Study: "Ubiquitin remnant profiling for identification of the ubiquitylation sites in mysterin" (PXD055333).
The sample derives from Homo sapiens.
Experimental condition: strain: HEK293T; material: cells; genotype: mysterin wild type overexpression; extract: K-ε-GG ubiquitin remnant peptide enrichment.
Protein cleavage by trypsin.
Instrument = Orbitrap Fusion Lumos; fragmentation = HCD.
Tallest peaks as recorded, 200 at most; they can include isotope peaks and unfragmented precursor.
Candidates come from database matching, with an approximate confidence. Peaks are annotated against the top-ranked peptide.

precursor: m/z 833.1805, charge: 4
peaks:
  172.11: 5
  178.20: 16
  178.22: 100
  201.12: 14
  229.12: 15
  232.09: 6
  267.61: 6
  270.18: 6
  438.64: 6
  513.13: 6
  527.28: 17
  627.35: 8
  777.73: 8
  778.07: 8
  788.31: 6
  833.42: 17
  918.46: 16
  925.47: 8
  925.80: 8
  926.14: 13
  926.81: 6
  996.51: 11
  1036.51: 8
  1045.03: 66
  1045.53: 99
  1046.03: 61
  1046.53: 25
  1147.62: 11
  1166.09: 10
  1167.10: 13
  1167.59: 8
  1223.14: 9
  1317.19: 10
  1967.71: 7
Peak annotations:
201.12 → a2
229.12 → b2
777.73 → y20 3+
778.07 → y20 3+ iso1
918.46 → y16 2+
925.47 → y25 3+
925.80 → y25 3+ iso1
926.14 → y25 3+ iso2
996.51 → y18 2+
1036.51 → y19-NH3 2+
1045.03 → y19 2+
1045.53 → y19 2+ iso1
1046.03 → y19 2+ iso2
1046.53 → y19 2+ iso3
1147.62 → y10
1166.09 → y20 2+
ID: EVLDVAAGMIK(gg)PGVTTEEIDHAVHLAC(cam)IAR (confidence 0.60); something else (confidence 0.40)